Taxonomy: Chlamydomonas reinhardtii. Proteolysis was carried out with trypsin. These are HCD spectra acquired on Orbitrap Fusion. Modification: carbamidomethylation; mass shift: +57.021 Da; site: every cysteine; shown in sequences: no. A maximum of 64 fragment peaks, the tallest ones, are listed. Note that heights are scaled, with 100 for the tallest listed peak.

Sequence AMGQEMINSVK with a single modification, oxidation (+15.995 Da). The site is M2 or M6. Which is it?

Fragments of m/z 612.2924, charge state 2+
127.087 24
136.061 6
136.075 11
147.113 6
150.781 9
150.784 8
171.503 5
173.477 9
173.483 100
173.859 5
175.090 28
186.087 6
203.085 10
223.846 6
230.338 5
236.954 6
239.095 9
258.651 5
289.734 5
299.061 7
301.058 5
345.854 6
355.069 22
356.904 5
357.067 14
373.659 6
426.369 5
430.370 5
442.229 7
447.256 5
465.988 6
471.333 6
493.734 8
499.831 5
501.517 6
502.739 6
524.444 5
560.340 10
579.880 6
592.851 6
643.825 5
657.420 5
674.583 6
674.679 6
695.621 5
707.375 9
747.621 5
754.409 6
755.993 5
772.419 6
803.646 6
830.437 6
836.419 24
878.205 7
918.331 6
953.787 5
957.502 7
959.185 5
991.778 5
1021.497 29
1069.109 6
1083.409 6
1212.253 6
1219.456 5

Site: M6. Peptide: AMGQEM[+15.9949]INSVK. Fits M6, not M2: b(2) at 203.085, y(7) at 836.419 and y(9) at 1021.497.

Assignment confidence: firm
Ion assignments:
147.113  y(1) +K
447.256  y(4) +NSV
560.340  y(5) +I
707.375  y(6) +M[+15.9949]
836.419  y(7) +E
1021.497  y(9) +GQ
203.085  b(2) +AM
772.419  y(7)-CH4SO
957.502  y(9)-CH4SO
502.739  y(9)-NH3 2+
175.090  a(2)